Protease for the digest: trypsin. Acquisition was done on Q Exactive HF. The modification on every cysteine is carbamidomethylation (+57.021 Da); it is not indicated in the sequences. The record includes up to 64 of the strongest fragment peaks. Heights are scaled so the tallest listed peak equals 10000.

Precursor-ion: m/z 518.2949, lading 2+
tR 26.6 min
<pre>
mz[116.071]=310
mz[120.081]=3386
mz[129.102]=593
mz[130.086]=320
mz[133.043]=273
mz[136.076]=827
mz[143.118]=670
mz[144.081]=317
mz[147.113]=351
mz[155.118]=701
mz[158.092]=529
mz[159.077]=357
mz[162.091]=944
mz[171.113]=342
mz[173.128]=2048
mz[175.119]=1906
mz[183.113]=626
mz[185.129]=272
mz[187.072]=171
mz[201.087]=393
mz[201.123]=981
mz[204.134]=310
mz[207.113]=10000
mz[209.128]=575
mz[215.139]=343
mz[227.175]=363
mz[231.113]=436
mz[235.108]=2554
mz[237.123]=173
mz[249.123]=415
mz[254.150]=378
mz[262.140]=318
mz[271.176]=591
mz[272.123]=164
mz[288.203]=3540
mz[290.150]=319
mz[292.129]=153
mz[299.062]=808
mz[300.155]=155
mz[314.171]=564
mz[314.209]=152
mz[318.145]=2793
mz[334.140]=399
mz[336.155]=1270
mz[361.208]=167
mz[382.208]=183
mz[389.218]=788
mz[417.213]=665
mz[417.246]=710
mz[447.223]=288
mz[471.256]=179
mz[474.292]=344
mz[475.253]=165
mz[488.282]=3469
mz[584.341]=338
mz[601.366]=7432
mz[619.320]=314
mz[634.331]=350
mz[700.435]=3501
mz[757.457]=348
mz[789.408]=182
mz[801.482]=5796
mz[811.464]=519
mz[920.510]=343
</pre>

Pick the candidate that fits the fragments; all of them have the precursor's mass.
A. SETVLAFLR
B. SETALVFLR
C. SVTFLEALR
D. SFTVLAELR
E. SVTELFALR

Result: D, SFTVLAELR.

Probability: 99%
Peak labels: 175.119 = y1, 288.203 = y2, 417.246 = y3, 488.282 = y4, 601.366 = y5, 700.435 = y6, 801.482 = y7, 235.108 = b2, 336.155 = b3, 158.092 = y1-17, 271.176 = y2-17, 471.256 = y4-17, 584.341 = y5-17, 318.145 = b3-18, 417.213 = b4-18, 207.113 = a2, 173.128 = int TV-28, 183.113 = int TV-18, 185.129 = int LA, 201.087 = int AE, 201.123 = int TV, 231.113 = int FT-18, 249.123 = int FT, 314.171 = int LAE, 314.209 = int TVL, 120.081 = immonium F